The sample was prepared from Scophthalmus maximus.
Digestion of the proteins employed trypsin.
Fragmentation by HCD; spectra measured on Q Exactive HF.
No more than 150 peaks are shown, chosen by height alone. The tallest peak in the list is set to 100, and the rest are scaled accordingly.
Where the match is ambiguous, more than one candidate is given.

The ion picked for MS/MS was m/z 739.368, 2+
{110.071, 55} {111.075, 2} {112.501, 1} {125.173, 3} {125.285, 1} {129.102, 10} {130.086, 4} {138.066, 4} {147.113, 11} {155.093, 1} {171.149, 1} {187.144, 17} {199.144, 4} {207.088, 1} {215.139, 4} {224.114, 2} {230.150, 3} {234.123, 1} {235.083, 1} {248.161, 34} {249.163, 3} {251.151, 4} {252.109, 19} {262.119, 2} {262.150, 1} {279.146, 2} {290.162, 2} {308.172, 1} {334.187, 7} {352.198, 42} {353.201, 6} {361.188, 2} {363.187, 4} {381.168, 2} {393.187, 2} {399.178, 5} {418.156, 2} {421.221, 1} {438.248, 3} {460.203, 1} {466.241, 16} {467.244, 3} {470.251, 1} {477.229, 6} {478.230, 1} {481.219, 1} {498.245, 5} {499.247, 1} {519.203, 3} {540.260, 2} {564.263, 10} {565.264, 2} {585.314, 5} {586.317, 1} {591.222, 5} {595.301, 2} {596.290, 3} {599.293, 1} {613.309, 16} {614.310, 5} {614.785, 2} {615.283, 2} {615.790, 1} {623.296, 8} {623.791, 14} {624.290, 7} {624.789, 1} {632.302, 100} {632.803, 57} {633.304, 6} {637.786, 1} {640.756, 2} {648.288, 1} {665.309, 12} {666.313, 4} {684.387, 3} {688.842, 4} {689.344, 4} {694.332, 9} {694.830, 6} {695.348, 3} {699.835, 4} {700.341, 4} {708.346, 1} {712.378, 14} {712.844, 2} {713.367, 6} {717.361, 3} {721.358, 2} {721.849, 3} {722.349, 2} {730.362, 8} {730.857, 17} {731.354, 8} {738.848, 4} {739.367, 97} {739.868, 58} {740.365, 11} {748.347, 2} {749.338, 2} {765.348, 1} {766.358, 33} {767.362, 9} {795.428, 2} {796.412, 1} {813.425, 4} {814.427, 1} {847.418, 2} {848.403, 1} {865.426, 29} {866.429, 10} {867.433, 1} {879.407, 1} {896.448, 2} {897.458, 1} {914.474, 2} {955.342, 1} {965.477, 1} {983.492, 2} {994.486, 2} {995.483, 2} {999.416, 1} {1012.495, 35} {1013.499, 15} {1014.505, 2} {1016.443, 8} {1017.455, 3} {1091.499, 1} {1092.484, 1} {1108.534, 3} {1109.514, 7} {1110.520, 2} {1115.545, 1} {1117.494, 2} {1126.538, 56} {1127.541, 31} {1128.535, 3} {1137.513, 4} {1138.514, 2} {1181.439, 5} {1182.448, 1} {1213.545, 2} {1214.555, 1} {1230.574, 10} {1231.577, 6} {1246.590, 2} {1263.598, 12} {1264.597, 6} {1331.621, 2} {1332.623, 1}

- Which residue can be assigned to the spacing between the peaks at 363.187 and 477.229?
  Observed difference: 114.042. Matching residue: asparagine (N). Residue mass: 114.043.

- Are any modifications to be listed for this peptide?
  The answer is no.

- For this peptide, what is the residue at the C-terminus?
  K, that is, lysine.

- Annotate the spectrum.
  y1 (147.113) | y2 (248.161) | y3 (363.187) | y4 (477.229) | y5 (564.263) | y6 (665.309) | y7 (766.358) | y8 (865.426) | y9 (1012.495) | y10 (1126.538) | y11 (1263.598) | y11++ (632.302) | y12++ (688.842) | b2 (215.139) | b3 (352.198) | b4 (466.241) | b5 (613.309) | b6 (712.378) | b7 (813.425) | b8 (914.474) | b10 (1115.545) | b11 (1230.574) | b12 (1331.621) | y1-H2O (129.102) | y1-NH3 (130.086) | y2-H2O (230.150) | y4-NH3 (460.203) | y6-NH3 (648.288) | y7-H2O (748.347) | y7-NH3 (749.338) | y8-H2O (847.418) | y8-NH3 (848.403) | y9-H2O (994.486) | y10-H2O (1108.534) | y10-NH3 (1109.514) | y11-H2O++ (623.296) | y11-NH3++ (623.791) | b3-H2O (334.187) | b5-H2O (595.301) | b6-NH3 (695.348) | b9-H2O (983.492) | b11-NH3 (1213.545) | a2 (187.144) | a4 (438.248) | a5 (585.314) | a6 (684.387) | precursor-H2O++ (730.362) | precursor-NH3++ (730.857) | precursor++ (739.367) | int. HN-CO (224.114) | int. NF-CO (234.123) | int. LH (251.151) | int. HN (252.109) | int. NF (262.119) | int. NFV (361.188) | int. HNF (399.178) | int. TSND (418.156) | int. HNFV (498.245) | imm H (110.071) | imm H isotope (111.075) | y2 isotope (249.163) | b3 isotope (353.201) | b4 isotope (467.244) | y4 isotope (478.230) | int. HNFV isotope (499.247) | y5 isotope (565.264) | a5 isotope (586.317) | b5 isotope (614.310) | y11-NH3++ isotope (624.290) | y11-NH3++ 2nd isotope (624.789) | y11++ isotope (632.803) | y11++ 2nd isotope (633.304) | y6 isotope (666.313) | y12++ isotope (689.344) | precursor-NH3++ isotope (731.354) | precursor++ isotope (739.868) | precursor++ 2nd isotope (740.365) | y7 isotope (767.362) | b7 isotope (814.427) | y8 isotope (866.429) | y8 2nd isotope (867.433) | y9-H2O isotope (995.483) | y9 isotope (1013.499) | y9 2nd isotope (1014.505) | y10-NH3 isotope (1110.520) | y10 isotope (1127.541) | y10 2nd isotope (1128.535) | b11-NH3 isotope (1214.555) | b11 isotope (1231.577) | y11 isotope (1264.597) | b12 isotope (1332.623)

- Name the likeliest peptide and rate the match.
  TLHNFVTTSNDTK
ID confidence: 0.99

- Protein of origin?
  Uncharacterized protein (F2P81_025587, A0A6A4RT24), residues 534 to 546 (not unique: other genes encoding it, 3).

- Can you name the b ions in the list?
  b2, b3, b4, b5, b6, b7, b8, b10, b11 and b12.

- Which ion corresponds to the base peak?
  The peak at m/z 632.302 is y11++: the last 11 residues (HNFVTTSNDTK), charge 2+.

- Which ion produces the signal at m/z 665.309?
  mz=665.309; ion=y6; description=the last 6 residues (TSNDTK), charge 1+